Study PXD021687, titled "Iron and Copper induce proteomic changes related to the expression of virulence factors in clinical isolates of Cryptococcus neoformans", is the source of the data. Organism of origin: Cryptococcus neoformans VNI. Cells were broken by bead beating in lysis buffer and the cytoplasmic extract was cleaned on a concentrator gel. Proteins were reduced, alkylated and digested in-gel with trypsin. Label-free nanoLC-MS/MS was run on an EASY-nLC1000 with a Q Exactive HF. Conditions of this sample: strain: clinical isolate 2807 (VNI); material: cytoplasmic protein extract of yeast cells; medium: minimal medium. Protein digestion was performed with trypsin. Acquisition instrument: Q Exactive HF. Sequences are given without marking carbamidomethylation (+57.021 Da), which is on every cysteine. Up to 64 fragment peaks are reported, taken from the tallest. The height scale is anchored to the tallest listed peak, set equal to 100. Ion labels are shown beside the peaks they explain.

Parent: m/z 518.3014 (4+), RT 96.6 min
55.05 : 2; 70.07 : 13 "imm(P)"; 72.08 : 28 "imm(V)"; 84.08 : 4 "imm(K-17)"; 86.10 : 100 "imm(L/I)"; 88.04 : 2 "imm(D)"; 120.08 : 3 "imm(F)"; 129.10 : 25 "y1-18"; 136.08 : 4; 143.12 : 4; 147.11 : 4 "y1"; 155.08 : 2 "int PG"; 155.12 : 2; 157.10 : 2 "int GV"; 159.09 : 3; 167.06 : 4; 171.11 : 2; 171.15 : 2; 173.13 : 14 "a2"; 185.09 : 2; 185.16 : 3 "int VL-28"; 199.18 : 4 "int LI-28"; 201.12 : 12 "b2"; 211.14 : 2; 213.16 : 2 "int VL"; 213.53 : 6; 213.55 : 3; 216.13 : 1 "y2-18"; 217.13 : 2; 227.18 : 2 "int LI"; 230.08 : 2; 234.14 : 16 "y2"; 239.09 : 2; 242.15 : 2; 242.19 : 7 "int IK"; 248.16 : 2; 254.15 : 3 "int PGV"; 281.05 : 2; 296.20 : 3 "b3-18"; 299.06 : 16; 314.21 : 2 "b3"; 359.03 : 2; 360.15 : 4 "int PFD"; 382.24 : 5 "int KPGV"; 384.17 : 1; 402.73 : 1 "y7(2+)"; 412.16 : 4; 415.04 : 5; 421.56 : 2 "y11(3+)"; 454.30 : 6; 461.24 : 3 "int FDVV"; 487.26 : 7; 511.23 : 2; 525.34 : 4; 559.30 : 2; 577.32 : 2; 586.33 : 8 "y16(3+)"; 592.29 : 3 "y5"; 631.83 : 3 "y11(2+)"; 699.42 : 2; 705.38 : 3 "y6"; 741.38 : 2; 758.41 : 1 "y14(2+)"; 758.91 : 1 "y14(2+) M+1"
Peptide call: LSLIKPGVPFDVVLDKDSK
Est. probability: 0.99
Calculated monoisotopic mass: 2069.1772 Da; Backbone bonds with an ion: 9 of 18; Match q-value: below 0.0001; Neutral mass: 2069.176 Da; Order not shown by the fragments: L1-S2, I4-K5, P6-V8, P9-V12, D15-D17